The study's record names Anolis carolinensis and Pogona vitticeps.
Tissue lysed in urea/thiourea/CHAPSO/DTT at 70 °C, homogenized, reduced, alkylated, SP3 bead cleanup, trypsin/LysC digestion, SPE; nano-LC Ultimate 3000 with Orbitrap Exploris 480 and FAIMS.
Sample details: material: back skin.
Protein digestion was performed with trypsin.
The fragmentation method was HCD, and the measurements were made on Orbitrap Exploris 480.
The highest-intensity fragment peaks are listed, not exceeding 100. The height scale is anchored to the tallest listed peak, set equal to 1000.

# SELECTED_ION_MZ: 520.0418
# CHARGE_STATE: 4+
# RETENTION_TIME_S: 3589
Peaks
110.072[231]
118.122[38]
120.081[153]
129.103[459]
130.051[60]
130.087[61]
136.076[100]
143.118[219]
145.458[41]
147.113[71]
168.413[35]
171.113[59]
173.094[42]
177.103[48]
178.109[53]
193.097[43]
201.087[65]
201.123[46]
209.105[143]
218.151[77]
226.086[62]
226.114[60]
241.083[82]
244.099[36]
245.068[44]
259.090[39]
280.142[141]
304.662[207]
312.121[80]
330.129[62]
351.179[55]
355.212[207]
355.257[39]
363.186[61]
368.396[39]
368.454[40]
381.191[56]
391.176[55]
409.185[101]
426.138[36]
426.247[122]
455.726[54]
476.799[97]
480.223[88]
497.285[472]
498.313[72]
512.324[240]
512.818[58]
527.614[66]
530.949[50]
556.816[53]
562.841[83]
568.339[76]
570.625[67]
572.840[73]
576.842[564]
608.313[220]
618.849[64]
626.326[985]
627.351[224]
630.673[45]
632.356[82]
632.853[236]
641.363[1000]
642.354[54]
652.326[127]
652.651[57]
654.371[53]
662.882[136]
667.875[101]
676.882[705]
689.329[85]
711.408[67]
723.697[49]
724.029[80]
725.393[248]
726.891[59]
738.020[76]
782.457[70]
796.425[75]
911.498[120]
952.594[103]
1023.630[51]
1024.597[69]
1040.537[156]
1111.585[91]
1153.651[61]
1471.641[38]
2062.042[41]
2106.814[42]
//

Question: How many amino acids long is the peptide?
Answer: Its length is 19 residues.

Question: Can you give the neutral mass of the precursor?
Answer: (m/z − 1.00728) × 4 = 2076.138 Da.

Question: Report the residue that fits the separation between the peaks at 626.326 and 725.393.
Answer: Observed difference: 99.067. Matching residue: valine (V). Residue mass: 99.068.

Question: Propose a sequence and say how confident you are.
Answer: KLAIRLQEAEEAVEAAHAK
Confidence: 99%

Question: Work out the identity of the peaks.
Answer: y1 at 147.113, y2 at 218.151, y3 at 355.212, y3 2+ at 178.109, y4 at 426.247, y5 at 497.285, y6 at 626.326, y7 at 725.393, y8 at 796.425, b8 at 952.594, b8 2+ at 476.799, b9 at 1023.630, b9 2+ at 512.324, b10 2+ at 576.842, b11 2+ at 641.363, b12 2+ at 676.882, y1-H2O at 129.103, y1-NH3 at 130.087, y2-NH3 at 201.123, y6-H2O at 608.313, y6-H2O 2+ at 304.662, b11-H2O 2+ at 632.356, b11-NH3 2+ at 632.853, b12-H2O 2+ at 667.875, internal AV-CO at 143.118, internal AV at 171.113, internal EA-CO at 173.094, internal EA at 201.087, internal AH at 209.105, internal AAH at 280.142, internal EAE-H2O at 312.121, internal EAE at 330.129, internal AAHA at 351.179, internal EAAH at 409.185, immonium H at 110.072

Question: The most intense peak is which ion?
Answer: m/z 641.363: b11 2+, the first 11 residues (KLAIRLQEAEE), charge 2+.

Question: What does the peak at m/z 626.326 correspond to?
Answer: Peak at m/z 626.326, assigned y6: the last 6 residues (EAAHAK), charge 1+.